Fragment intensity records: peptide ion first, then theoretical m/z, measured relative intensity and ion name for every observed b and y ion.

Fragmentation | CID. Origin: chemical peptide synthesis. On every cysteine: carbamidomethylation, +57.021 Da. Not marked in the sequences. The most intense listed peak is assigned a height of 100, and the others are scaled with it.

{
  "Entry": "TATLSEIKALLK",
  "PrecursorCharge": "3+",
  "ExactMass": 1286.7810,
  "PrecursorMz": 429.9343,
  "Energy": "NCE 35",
  "mzs": [173.092,343.252,451.289,507.832,558.355,593.874],
  "intensities": [6.0,11.0,7.0,6.0,100.0,4.0],
  "annotation": ["b2","y6++","y8++","y9++","y10++","y11++"]
}

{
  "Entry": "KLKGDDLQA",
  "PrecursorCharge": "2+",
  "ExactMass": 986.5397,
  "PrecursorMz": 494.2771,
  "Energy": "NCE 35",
  "mzs": [218.114,242.186,329.182,331.198,370.281,373.688,385.724,427.303,430.230,446.225,449.753,542.330,618.273,657.357,746.368,770.441,859.452],
  "intensities": [11.9,23.8,1.2,10.7,11.9,3.6,10.7,26.2,4.8,7.1,100.0,13.1,6.0,34.5,11.9,40.5,17.9],
  "annotation": ["y2","b2","b6++","y3","b3","y7++","b7++","b4","y8++","y4","b8++","b5","y6","b6","y7","b7","y8"]
}

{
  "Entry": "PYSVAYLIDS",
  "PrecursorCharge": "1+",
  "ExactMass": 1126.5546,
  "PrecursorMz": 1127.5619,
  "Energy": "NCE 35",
  "mzs": [348.155,447.224,518.261,610.308,681.324,780.414,794.408,867.446,907.492,1022.519,1030.509],
  "intensities": [6.0,8.0,12.0,4.0,40.0,3.0,80.0,4.0,88.0,100.0,1.0],
  "annotation": ["b3","b4","b5","y5","b6","y7","b7","y8","b8","b9","y9"]
}

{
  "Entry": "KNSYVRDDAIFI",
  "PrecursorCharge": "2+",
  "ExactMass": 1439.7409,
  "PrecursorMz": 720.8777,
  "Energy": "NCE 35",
  "mzs": [243.145,279.170,463.292,489.736,493.241,525.254,581.796,592.309,599.809,655.330,693.345,748.410,849.446,863.437,948.515,978.464,1049.501,1111.578,1162.585,1198.610,1309.654,1312.653],
  "intensities": [1.0,12.0,1.0,4.0,1.0,9.0,72.0,3.0,7.0,100.0,2.0,2.0,4.0,9.0,4.0,11.0,8.0,2.0,28.0,7.0,1.0,14.0],
  "annotation": ["b2","y2","y4","b8++","b4","b9++","b10++","b5","y10++","b11++","y6","b6","y7","b7","y8","b8","b9","y9","b10","y10","b11","y11"]
}

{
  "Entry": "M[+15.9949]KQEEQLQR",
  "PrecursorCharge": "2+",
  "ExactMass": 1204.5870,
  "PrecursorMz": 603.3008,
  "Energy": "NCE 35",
  "mzs": [175.119,276.138,303.178,404.196,416.262,465.736,516.245,529.783,533.239,544.320,662.281,673.363,790.340,802.405,903.424,930.464,1031.483,1058.559],
  "intensities": [5.0,45.0,15.0,25.0,15.0,10.0,15.0,55.0,15.0,40.0,10.0,40.0,10.0,65.0,25.0,100.0,15.0,10.0],
  "annotation": ["y1","b2","y2","b3","y3","y7++","b8++","y8++","b4","y4","b5","y5","b6","y6","b7","y7","b8","y8"]
}

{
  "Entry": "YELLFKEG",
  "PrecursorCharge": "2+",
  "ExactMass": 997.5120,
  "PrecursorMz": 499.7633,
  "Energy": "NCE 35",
  "mzs": [205.082,293.113,333.177,353.710,397.726,406.197,462.247,480.245,519.281,593.329,666.350,706.413,794.445,835.456,923.487],
  "intensities": [3.0,63.0,17.0,5.0,3.0,34.0,26.0,42.0,17.0,33.0,12.0,100.0,12.0,3.0,2.0],
  "annotation": ["y2","b2","y3","y6++","b6++","b3","b7++","y4","b4","y5","b5","y6","b6","y7","b7"]
}

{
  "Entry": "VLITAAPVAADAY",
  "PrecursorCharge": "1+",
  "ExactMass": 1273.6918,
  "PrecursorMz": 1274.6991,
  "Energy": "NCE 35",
  "mzs": [498.329,510.219,569.366,666.419,706.341,765.487,777.378,836.524,848.415,907.561,949.463,1022.588,1062.547,1093.625],
  "intensities": [1.0,2.0,12.0,4.0,100.0,16.0,28.0,17.0,6.0,22.0,14.0,39.0,9.0,87.0],
  "annotation": ["b5","y5","b6","b7","y7","b8","y8","b9","y9","b10","y10","b11","y11","b12"]
}

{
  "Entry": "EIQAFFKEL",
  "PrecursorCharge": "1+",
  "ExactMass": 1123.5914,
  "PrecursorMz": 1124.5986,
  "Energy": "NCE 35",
  "mzs": [371.193,389.239,442.230,536.308,589.298,683.376,736.366,754.413,864.461,882.472,993.504,995.556],
  "intensities": [2.0,4.0,3.0,10.0,12.0,9.0,34.0,7.0,17.0,12.0,100.0,2.0],
  "annotation": ["b3","y3","b4","y4","b5","y5","b6","y6","b7","y7","b8","y8"]
}

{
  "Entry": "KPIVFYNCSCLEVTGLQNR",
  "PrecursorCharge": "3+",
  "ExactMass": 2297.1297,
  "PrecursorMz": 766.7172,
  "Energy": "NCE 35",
  "mzs": [289.162,339.239,344.690,394.225,417.220,431.745,438.307,458.746,511.760,530.305,555.276,585.376,587.326,595.303,635.291,638.819,688.374,691.833,718.835,748.439,756.355,775.856,787.442,805.889,856.413,857.388,862.482,884.923,916.485,930.922,941.466,1005.495,1022.513,1029.569,1036.998,1062.516,1085.525,1109.545,1189.599,1382.660,1511.702],
  "intensities": [5.2,3.1,2.1,7.3,15.6,2.1,4.2,3.1,2.1,30.2,7.3,8.3,100.0,5.2,14.6,8.3,71.9,30.2,20.8,21.9,33.3,1.0,29.2,29.2,61.5,17.7,7.3,12.5,21.9,7.3,25.0,24.0,2.1,14.6,4.2,8.3,2.1,2.1,2.1,3.1,2.1],
  "annotation": ["y2","b3","y6++","y7++","y3","b7++","b4","y8++","b8++","y4","b9++","b5","y5","y10++","b10++","y11++","y6","b11++","y12++","b6","b12++","y13++","y7","b13++","b14++","y14++","b7","b15++","y8","y15++","b16++","b17++","b8","y9","y17++","b18++","y18++","b9","y10","b11","b12"]
}